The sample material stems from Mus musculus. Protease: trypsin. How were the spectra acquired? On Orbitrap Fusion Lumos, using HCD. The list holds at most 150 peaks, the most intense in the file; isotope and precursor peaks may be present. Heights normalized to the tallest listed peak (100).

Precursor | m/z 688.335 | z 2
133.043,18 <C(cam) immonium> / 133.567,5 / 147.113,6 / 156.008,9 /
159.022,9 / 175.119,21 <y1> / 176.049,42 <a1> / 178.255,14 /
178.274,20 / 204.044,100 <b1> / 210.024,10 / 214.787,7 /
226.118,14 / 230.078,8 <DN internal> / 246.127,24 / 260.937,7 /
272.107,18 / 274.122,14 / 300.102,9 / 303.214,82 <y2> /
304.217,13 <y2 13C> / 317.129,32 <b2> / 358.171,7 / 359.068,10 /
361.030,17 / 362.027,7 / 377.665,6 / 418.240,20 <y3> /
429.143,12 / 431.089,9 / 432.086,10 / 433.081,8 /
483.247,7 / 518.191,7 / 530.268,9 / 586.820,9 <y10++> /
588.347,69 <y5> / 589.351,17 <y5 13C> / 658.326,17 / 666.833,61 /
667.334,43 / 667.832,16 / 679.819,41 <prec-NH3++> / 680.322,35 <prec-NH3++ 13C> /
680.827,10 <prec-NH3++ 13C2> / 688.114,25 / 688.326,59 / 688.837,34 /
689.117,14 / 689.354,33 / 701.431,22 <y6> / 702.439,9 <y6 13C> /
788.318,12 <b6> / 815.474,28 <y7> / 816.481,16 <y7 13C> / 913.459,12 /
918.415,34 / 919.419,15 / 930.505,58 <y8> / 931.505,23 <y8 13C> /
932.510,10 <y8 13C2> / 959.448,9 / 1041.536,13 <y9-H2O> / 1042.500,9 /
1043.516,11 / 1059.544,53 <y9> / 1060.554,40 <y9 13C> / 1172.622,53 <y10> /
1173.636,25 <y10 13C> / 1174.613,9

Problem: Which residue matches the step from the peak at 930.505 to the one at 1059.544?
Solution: Measured gap 129.039 versus residue mass 129.043: a match to glutamate (E).

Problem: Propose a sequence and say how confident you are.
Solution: (+43.01)-C(+57.02)LEDNLGIDKR
Match probability: 90%